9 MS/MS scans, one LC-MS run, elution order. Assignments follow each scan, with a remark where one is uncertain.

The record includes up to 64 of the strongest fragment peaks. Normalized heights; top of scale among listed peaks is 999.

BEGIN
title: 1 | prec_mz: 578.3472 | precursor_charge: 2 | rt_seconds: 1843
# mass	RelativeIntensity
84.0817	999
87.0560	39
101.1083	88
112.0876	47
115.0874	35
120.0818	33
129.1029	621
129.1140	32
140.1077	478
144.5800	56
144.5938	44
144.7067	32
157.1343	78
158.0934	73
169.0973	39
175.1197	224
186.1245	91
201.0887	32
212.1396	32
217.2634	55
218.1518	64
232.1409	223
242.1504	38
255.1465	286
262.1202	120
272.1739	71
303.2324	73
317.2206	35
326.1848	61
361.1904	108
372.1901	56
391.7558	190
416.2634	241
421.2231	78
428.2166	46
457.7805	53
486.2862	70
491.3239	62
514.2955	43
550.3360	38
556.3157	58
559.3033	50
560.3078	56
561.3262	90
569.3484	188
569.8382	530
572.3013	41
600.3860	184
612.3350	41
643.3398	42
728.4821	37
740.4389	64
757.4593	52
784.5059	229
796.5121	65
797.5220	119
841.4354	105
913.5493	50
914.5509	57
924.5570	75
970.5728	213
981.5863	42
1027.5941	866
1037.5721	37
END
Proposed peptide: AAQTK[+56.0262]LAK[+56.0262]GR
Confidence: 80%
Close rivals: something unlisted (20%)
Labelled peaks: y1 +R = 175.1197, y2 +G = 232.1409, y3 +K[+56.0262] = 416.2634, y5 +LA = 600.3860, y6 +K[+56.0262] = 784.5059, b4 = 372.1901, b5 +K[+56.0262] = 556.3157, b7 +LA = 740.4389, b8 +K[+56.0262] = 924.5570, b9 +G = 981.5863, y1-NH3 = 158.0934, a2 = 115.0874, prec-H2O^2+ = 569.3484, prec-NH3^2+ = 569.8382, Imm-R-NH3 = 112.0876, Imm-R = 129.1140

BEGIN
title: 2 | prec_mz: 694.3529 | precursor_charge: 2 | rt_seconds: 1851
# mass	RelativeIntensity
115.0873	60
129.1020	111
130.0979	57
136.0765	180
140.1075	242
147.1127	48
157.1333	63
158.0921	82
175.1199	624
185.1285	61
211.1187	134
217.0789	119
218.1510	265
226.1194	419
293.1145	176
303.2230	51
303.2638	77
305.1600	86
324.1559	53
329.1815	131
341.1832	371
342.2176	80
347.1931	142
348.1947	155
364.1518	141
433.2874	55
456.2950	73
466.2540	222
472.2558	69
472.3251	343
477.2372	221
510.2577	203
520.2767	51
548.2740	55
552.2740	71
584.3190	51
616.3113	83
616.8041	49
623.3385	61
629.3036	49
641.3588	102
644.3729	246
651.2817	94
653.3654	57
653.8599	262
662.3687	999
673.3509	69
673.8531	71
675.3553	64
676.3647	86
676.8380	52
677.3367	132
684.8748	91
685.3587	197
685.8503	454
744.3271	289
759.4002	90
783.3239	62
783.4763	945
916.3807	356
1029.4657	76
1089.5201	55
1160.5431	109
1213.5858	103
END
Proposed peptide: ARASNEDGDIK[+56.0262]R
Confidence: 90%
PTMs: propionylation on K11; Protein match: SUMO-activating enzyme subunit 2 (UBA2, Q9UBT2); Species: Homo sapiens
Labelled peaks: y1 +R = 175.1199, y3 +IK[+56.0262] = 472.3251, y5 +GD = 644.3729, y6 +D = 759.4002, y9 +SNE = 1089.5201, y10 +A = 1160.5431, b6 = 629.3036, b7 +D = 744.3271, b9 +GD = 916.3807, b10 +I = 1029.4657, b11 +K[+56.0262] = 1213.5858, y1-NH3 = 158.0921, y2-NH3 = 342.2176, b2-NH3 = 211.1187, b7-NH3^2+ = 364.1518

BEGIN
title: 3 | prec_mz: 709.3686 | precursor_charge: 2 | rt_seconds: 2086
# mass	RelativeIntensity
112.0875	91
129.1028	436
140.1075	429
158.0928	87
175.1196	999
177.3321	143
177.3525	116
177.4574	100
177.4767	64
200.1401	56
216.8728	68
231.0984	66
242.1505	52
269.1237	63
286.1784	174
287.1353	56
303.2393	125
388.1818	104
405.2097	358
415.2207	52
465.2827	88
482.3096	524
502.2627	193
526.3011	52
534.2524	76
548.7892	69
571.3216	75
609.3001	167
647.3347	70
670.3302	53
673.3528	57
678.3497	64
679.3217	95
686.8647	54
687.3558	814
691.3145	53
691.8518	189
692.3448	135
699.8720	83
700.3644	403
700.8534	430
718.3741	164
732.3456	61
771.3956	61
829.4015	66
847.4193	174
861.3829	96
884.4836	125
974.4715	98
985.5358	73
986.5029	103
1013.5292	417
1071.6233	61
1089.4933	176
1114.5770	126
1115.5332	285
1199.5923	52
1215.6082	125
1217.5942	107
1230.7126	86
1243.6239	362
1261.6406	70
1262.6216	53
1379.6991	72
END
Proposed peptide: TK[+56.0262]EREALETER
Confidence: 90%
PTMs: propionylation on K2; Protein match: Tyrosine--tRNA ligase, mitochondrial (YARS2, Q9Y2Z4); Species: Homo sapiens
Labelled peaks: y1 +R = 175.1196, y3 +TE = 405.2097, y4 +E = 534.2524, y5 +L = 647.3347, y6 +A = 718.3741, y7 +E = 847.4193, y8^2+ +R = 502.2627, b2 +TK[+56.0262] = 286.1784, b3 +E = 415.2207, b4 +R = 571.3216, b5 +E = 700.3644, b6 +A = 771.3956, b7 +L = 884.4836, b8 +E = 1013.5292, b9 +T = 1114.5770, b10 +E = 1243.6239, y1-NH3 = 158.0928, y2-NH3 = 287.1353, y3-NH3 = 388.1818, y7-H2O = 829.4015, y8-NH3 = 986.5029, y9-NH3 = 1115.5332, b9-H2O^2+ = 548.7892, a8 = 985.5358, prec-NH3^2+ = 700.8534, internal-ET = 231.0984, Imm-R-NH3 = 112.0875

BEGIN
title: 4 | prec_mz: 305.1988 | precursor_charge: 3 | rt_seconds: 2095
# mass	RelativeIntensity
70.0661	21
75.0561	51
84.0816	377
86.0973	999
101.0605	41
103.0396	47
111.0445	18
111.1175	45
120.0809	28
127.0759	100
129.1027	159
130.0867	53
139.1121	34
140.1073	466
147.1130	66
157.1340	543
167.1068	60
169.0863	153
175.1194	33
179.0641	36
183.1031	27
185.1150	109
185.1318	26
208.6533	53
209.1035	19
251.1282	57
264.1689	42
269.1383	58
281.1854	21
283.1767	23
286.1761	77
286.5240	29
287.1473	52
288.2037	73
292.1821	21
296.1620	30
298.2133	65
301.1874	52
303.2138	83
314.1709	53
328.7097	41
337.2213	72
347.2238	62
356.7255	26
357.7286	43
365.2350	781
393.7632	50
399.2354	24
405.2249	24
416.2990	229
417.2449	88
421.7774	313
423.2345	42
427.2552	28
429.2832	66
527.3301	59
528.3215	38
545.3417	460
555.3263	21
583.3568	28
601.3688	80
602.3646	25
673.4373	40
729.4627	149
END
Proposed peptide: ALK[+56.0262]EIRK
Confidence: 90%
PTMs: propionylation on K3; Protein match: Large ribosomal subunit protein eL31 (RPL31, P62899); Species: Homo sapiens
Labelled peaks: y1 +K = 147.1130, y2 +R = 303.2138, y3 +I = 416.2990, y3^2+ = 208.6533, y4 +E = 545.3417, y5 +K[+56.0262] = 729.4627, y5^2+ = 365.2350, y6^2+ +L = 421.7774, y1-H2O = 129.1027, y1-NH3 = 130.0867, y4-H2O = 527.3301, y4-H2O^2+ = 264.1689, y5-NH3^2+ = 356.7255, a2 = 157.1340, internal-K[+56.0262]E-CO = 286.1761, internal-K[+56.0262]E-H2O = 296.1620, internal-LK[+56.0262] = 298.2133, internal-K[+56.0262]E = 314.1709, internal-EIR = 399.2354, internal-LK[+56.0262]E = 427.2552, internal-K[+56.0262]EIR = 583.3568, Imm-K-NH3 = 84.0816, Imm-L/I = 86.0973

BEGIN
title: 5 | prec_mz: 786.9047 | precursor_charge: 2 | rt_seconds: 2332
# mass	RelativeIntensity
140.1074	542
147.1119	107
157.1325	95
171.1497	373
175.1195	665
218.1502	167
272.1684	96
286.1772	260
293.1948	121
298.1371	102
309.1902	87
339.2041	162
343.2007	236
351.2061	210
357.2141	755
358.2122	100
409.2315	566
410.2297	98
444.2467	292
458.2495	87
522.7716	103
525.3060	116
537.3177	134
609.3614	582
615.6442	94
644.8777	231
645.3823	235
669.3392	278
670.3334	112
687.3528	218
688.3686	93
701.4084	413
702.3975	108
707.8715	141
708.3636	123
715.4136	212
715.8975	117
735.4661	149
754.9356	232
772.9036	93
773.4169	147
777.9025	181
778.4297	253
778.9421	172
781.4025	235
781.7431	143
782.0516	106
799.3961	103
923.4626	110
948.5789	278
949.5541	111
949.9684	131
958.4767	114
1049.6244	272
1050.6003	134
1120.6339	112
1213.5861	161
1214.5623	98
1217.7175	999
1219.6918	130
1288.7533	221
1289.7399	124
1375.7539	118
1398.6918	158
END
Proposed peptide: SAK[+56.0262]GEEVDVARAER
Confidence: 40%
Close rivals: something unlisted (60%)
Labelled peaks: y1 +R = 175.1195, y6 = 701.4084, y12^2+ = 707.8715, b3 +SAK[+56.0262] = 343.2007, b13 = 1398.6918, y11-NH3 = 1213.5861, prec-H2O^2+ = 777.9025

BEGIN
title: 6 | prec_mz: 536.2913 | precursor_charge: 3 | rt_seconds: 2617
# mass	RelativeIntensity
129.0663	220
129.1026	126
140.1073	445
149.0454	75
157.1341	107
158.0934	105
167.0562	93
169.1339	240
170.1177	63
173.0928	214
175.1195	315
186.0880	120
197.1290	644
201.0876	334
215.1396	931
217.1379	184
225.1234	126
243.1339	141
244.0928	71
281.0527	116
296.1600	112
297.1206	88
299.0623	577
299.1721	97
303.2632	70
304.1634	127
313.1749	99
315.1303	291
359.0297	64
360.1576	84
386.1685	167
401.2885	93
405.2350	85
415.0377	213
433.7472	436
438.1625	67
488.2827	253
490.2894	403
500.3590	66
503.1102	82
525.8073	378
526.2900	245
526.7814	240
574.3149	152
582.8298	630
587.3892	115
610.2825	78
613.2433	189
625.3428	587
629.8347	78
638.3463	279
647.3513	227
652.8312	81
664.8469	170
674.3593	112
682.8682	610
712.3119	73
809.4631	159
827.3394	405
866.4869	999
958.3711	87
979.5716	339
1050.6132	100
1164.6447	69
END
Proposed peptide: EIAENALGK[+56.0262]HK[+56.0262]ER
Confidence: 90%
PTMs: propionylation on K9 and propionylation on K11; Protein match: Heterogeneous nuclear ribonucleoprotein H3 (HNRNPH3, P31942); Species: Homo sapiens
Labelled peaks: y1 +R = 175.1195, y2 +E = 304.1634, y3 +K[+56.0262] = 488.2827, y4 +H = 625.3428, y4^2+ = 313.1749, y5 +K[+56.0262] = 809.4631, y5^2+ = 405.2350, y6 +G = 866.4869, y6^2+ = 433.7472, y7 +L = 979.5716, y7^2+ = 490.2894, y8 +A = 1050.6132, y8^2+ = 525.8073, y9 +N = 1164.6447, y9^2+ = 582.8298, y10^2+ +E = 647.3513, y11^2+ +A = 682.8682, b2 +EI = 243.1339, y1-NH3 = 158.0934, y9-NH3^2+ = 574.3149, y10-H2O^2+ = 638.3463, y11-NH3^2+ = 674.3593, b2-H2O = 225.1234, b3-H2O = 296.1600, b6-H2O = 610.2825, a2 = 215.1396, internal-AE-CO = 173.0928, internal-NA = 186.0880, internal-AE = 201.0876, internal-EN = 244.0928, internal-AEN-H2O = 297.1206, internal-NAL = 299.1721, internal-AEN = 315.1303, internal-AENA = 386.1685

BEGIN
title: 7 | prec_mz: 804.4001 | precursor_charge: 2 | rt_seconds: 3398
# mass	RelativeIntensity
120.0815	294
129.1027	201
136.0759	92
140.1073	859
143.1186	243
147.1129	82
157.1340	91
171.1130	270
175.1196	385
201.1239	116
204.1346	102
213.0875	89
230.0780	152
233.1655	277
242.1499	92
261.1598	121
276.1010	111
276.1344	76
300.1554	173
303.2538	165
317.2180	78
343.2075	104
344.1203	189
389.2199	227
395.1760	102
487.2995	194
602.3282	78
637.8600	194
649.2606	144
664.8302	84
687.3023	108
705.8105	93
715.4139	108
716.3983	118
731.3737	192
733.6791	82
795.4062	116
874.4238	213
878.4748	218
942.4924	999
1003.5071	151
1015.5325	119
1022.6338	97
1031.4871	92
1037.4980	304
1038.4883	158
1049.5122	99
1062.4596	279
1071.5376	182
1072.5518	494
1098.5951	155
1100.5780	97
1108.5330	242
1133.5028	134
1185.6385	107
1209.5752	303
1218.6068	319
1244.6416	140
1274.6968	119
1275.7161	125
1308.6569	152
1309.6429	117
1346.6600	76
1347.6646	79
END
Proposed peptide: SMGFIGHYLDQK[+56.0262]R
Confidence: 85%
Close rivals: something unlisted (15%)
PTMs: propionylation on K12; Protein match: ATP-citrate synthase (ACLY, P53396); Species: Homo sapiens
Labelled peaks: y1 +R = 175.1196, y3 +QK[+56.0262] = 487.2995, y4 +D = 602.3282, y5 +L = 715.4139, y6 +Y = 878.4748, y7 +H = 1015.5325, y8 +G = 1072.5518, y9 +I = 1185.6385, b3 +SMG = 276.1010, prec-H2O^2+ = 795.4062, Imm-F = 120.0815, Imm-Y = 136.0759

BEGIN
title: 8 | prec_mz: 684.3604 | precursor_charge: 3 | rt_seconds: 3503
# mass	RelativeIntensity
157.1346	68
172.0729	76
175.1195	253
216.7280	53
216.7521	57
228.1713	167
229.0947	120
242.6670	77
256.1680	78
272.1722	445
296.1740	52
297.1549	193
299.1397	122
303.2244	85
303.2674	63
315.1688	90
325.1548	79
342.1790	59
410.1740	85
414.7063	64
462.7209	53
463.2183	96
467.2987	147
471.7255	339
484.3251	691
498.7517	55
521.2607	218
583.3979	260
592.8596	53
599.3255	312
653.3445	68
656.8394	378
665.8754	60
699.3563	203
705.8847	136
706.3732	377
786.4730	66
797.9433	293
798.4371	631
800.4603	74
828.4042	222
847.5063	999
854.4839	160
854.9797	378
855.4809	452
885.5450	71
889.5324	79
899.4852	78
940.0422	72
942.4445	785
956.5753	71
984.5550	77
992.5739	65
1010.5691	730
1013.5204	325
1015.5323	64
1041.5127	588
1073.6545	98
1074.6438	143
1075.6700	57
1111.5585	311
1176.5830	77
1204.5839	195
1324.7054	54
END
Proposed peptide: K[+56.0262]RGWDENVYYTVPLVR
Confidence: 90%
PTMs: propionylation on K1; Protein match: Protein NipSnap homolog 1 (NIPSNAP1, Q9BPW8); Species: Homo sapiens
Labelled peaks: y1 +R = 175.1195, y4 +PLV = 484.3251, y4^2+ = 242.6670, y5 +V = 583.3979, y7 +YT = 847.5063, y8 +Y = 1010.5691, b5 = 699.3563, b6 +E = 828.4042, b6^2+ = 414.7063, b7 +N = 942.4445, b7^2+ = 471.7255, b8 +V = 1041.5127, b8^2+ = 521.2607, b9 +Y = 1204.5839, y4-NH3 = 467.2987, b7-H2O^2+ = 462.7209, b7-NH3^2+ = 463.2183, a1 = 157.1346, a8 = 1013.5204, a9 = 1176.5830

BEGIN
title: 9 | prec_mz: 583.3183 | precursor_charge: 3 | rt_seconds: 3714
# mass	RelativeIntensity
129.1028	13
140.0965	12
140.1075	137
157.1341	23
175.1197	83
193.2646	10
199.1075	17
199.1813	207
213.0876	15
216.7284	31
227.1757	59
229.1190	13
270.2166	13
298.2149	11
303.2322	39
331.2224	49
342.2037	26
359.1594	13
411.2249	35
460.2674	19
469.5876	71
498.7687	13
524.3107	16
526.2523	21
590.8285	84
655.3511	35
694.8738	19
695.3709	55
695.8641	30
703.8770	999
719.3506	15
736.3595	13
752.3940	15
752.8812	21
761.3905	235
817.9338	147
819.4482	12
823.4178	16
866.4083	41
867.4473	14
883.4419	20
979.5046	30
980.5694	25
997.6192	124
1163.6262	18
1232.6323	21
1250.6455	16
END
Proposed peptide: ILDPEK[+56.0262]LFFEERR
Confidence: 90%
PTMs: propionylation on K6; Protein match: N-acetylglucosamine-6-phosphate deacetylase (AMDHD2, Q9Y303); Species: Homo sapiens
Labelled peaks: y1 +R = 175.1197, y2 +R = 331.2224, y3 +E = 460.2674, y6 +FFE = 883.4419, y7^2+ +L = 498.7687, y8^2+ +K[+56.0262] = 590.8285, y9^2+ +E = 655.3511, y10^2+ +P = 703.8770, y10^3+ = 469.5876, y11^2+ +D = 761.3905, y12^2+ +L = 817.9338, b2 +IL = 227.1757, b3 +D = 342.2037, y5-NH3 = 719.3506, y7-NH3 = 979.5046, y8-NH3 = 1163.6262, y10-H2O^2+ = 694.8738, y10-NH3^2+ = 695.3709, y11-NH3^2+ = 752.8812, a2 = 199.1813, internal-DP = 213.0876, internal-LD = 229.1190, internal-K[+56.0262]L-CO = 270.2166, internal-K[+56.0262]L = 298.2149, internal-PEK[+56.0262] = 411.2249, internal-PEK[+56.0262]L = 524.3107, internal-DPEK[+56.0262] = 526.2523

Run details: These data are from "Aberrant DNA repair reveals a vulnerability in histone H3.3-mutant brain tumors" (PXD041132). Origin (species): Homo sapiens. The sample: strain: U2OS; material: cells (histone gel bands from total extract). The peptides result from digestion with trypsin. Instrument = Q Exactive HF; fragmentation = HCD.